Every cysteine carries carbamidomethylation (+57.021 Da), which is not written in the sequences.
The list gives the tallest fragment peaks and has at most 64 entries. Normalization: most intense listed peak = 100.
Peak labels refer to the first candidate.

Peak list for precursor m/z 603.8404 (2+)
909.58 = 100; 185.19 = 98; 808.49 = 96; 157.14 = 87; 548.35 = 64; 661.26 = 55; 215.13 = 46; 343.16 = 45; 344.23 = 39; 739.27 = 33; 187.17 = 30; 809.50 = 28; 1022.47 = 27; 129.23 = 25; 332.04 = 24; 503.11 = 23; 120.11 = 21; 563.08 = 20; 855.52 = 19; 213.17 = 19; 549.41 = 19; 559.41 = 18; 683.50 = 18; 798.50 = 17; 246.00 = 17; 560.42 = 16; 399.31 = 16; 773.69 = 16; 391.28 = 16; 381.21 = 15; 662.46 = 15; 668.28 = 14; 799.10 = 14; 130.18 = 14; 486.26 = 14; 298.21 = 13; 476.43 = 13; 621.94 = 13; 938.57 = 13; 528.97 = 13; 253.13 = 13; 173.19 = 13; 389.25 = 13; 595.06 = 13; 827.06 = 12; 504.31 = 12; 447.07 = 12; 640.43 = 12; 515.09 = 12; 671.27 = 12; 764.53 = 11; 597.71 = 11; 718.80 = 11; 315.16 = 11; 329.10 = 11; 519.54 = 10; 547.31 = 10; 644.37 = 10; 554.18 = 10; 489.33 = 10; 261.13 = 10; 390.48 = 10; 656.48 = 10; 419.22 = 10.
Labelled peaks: 548.35 y5, 661.26 y6 +L, 808.49 y7 +F, 909.58 y8 +T, 1022.47 y9 +L, 185.19 b2 +AL, 298.21 b3 +L, 399.31 b4 +T, 129.23 y1-H2O, 315.16 y3-NH3, 644.37 y6-NH3, 381.21 b4-H2O, 157.14 a2, 595.06 prec-H2O²⁺, 120.11 imm. F, 549.41 y5+i, 662.46 y6+i, 809.50 y7+i
Proposed sequence: ALLTFLSENAK
Est. probability: 0.99
PTMs: none | Error: +0.5 ppm | Cleavages seen: 5 of 10 | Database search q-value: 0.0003

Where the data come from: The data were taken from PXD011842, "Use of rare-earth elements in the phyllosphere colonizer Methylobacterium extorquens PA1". The biological source of the sample is Methylorubrum extorquens PA1. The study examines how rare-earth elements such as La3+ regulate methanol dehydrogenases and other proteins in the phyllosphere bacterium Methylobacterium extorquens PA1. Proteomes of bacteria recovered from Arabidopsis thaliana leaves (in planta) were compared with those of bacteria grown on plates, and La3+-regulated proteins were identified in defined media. Experimental condition: strain: PA1; material: bacterial cells. Proteins were digested with trypsin. The instrument was Orbitrap Fusion, and the fragmentation method was HCD. The fragment scans are low resolution (about ±0.5 m/z).